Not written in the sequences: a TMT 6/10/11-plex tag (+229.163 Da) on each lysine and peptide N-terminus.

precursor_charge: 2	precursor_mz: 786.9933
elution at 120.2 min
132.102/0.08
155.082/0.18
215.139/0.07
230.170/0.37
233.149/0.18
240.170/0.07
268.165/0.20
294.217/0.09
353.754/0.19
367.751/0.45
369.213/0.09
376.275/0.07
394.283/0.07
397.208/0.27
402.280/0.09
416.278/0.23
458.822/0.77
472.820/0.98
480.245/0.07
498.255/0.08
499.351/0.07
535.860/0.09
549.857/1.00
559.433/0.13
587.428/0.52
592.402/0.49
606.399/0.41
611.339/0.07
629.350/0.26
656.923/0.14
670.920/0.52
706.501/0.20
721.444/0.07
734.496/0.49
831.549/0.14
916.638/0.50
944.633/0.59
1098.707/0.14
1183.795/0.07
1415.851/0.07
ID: KFPLPGLETL (99%)
Modifications: only the fixed ones | Chemical formula: C70[13C]8H127N13[15N]2O18 | Calculated mass: 1571.9693 Da | Error: +1.8 ppm | Explained intensity: 61% | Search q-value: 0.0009 | Species: Drosophila melanogaster | Measured neutral mass: 1571.972 Da | Order not fixed by the main ion series: P5-G6
Ion assignments:
132.102/0.08 y1
155.082/0.18 internal-PG
215.139/0.07 y2-H2O
230.170/0.37 tag ion
233.149/0.18 y2
240.170/0.07 ?
268.165/0.20 internal-LPG
294.217/0.09 ?
353.754/0.19 ?
367.751/0.45 ?
369.213/0.09 ?
376.275/0.07 ?
394.283/0.07 ?
397.208/0.27 internal-PGLE
402.280/0.09 ?
416.278/0.23 ?
458.822/0.77 ?
472.820/0.98 ?
480.245/0.07 ?
498.255/0.08 internal-PGLET
499.351/0.07 ?
535.860/0.09 ?
549.857/1.00 b6^2+
559.433/0.13 a1
587.428/0.52 b1
592.402/0.49 ?
606.399/0.41 b7^2+
611.339/0.07 y6-H2O
629.350/0.26 y6
656.923/0.14 ?
670.920/0.52 b8^2+
706.501/0.20 a2
721.444/0.07 b9^2+
734.496/0.49 b2
831.549/0.14 b3
916.638/0.50 a4
944.633/0.59 b4
1098.707/0.14 b6
1183.795/0.07 ?
1415.851/0.07 ?

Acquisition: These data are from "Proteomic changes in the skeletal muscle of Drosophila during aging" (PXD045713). Derived from Drosophila melanogaster. Recorded for this sample: run type: fraction series; strain: w1118; material: thorax (skeletal muscle), male; mixed conditions: age 1 week and 8 weeks; fraction: 13. Protein digestion was performed with trypsin. Which instrument and fragmentation? Orbitrap Fusion and HCD.